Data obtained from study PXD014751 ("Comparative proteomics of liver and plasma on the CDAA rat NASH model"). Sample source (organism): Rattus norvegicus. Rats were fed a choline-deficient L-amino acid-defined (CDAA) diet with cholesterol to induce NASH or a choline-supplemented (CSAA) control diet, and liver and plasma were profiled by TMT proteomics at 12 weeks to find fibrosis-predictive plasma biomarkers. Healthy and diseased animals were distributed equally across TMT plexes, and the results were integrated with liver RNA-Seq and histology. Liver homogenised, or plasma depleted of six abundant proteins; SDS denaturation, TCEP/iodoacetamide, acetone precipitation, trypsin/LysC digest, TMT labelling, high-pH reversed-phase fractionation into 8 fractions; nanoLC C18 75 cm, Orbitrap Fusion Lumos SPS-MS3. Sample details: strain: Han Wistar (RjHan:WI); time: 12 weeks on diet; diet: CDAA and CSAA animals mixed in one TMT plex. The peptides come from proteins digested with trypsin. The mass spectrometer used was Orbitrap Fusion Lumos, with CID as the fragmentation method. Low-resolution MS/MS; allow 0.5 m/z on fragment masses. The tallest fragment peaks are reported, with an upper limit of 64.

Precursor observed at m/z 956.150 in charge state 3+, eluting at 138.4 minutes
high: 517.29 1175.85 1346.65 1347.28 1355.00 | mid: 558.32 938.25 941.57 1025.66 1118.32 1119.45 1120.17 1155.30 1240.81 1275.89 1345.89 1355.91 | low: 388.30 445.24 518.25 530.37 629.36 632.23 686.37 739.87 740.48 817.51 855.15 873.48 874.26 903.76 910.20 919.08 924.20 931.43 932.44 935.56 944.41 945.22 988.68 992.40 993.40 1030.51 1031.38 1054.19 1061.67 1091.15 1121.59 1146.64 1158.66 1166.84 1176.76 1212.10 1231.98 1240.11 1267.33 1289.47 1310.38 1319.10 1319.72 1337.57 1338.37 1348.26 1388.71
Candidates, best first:
1. [+229.1629]-SAGLAGMGGVQTEK[+229.1629]ETMQDLNDR, 99%
PTMs: a TMT 6/10/11-plex tag on the N-terminus and a TMT 6/10/11-plex tag on K14
Monoisotopic mass: 2865.4366 Da
Protein: Keratin, type I cytoskeletal 18 (Krt18, Q5BJY9)
Protein's organism: Rattus norvegicus
Cleavage: one end was not made by the enzyme
Annotated peaks:
y4 517.29
y5 632.23
y8 992.40
y9 1121.59
y10++ 739.87
y12++ 855.15
y13++ 919.08
y16++ 1025.66
y17++ 1091.15
y19++ 1155.30
y21++ 1240.11
y22++ 1275.89
b2 388.30
b3 445.24
b4 558.32
b5 629.36
b6 686.37
b7 817.51
b9 931.43
b10 1030.51
b11 1158.66
b13 1388.71
b15++ 938.25
b16++ 988.68
b17++ 1054.19
b18++ 1118.32
b19++ 1175.85
b22++ 1346.65
b19-H2O++ 1166.84
b22-H2O++ 1337.57
y4 M+1 518.25
b9 M+1 932.44
y8 M+1 993.40
b10 M+1 1031.38